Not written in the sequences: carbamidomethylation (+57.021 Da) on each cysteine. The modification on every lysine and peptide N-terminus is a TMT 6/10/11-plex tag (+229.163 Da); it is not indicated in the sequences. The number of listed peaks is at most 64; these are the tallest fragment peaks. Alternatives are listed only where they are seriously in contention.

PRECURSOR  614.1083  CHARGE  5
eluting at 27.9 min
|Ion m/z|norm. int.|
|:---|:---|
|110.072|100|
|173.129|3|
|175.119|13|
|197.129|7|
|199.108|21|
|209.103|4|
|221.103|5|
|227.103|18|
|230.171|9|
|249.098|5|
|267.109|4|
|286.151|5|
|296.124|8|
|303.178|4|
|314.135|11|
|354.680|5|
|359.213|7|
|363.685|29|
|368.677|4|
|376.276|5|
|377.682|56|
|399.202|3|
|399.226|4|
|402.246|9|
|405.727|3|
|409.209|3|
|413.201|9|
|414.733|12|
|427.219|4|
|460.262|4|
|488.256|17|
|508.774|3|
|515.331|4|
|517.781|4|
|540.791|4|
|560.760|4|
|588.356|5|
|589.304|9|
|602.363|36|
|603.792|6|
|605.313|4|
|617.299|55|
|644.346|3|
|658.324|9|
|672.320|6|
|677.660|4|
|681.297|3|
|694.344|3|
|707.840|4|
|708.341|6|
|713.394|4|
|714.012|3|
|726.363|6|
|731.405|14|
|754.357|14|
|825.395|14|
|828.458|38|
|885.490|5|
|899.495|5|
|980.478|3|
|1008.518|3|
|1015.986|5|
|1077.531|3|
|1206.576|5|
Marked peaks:
y1	175.119
y2	303.178
y3	402.246
y4	515.331
y5	602.363
y6	731.405
y7	828.458
y7++	414.733
y8	899.495
y17++	1008.518
b1	359.213
b2	488.256
b3	617.299
b4	754.357
b4++	377.682
b5	825.395
b5++	413.201
b15++	1015.986
b15+++	677.660
y2-NH3	286.151
y6-H2O	713.394
y7-H2O++	405.727
b4-H2O++	368.677
b8-H2O++	560.760
a2	460.262
a3	589.304
a4	726.363
int. PE-CO	199.108
int. HA	209.103
int. PE	227.103
int. EH-H2O	249.098
int. EH	267.109
int. PES-H2O	296.124
int. PES	314.135
int. PESI	427.219
immonium H	110.072
intact tag	230.171
Top hit: EEEHAPESIVHREEEHAPESIVQR
Confidence: 99%
Modified residues: only the fixed ones | Chemical formula: C127[13C]4H205N38[15N]O46 | Calculated monoisotopic mass: 3065.5005 Da | Explained intensity: 79% | Bond coverage: 15 of 23 | Source protein: Cardiomyopathy-associated protein 5 (Cmya5, E9QLJ0) | Residues: 519-542 | Taxon: Mus musculus | Measured neutral mass: 3065.505 Da | Residues the ladder does not order: P6-E7, S8-E15

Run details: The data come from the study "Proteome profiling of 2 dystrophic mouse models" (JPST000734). Organism(s): Mus musculus. Peptides were produced with trypsin as the protease. Instrument used: Q Exactive. Fragmentation used: HCD.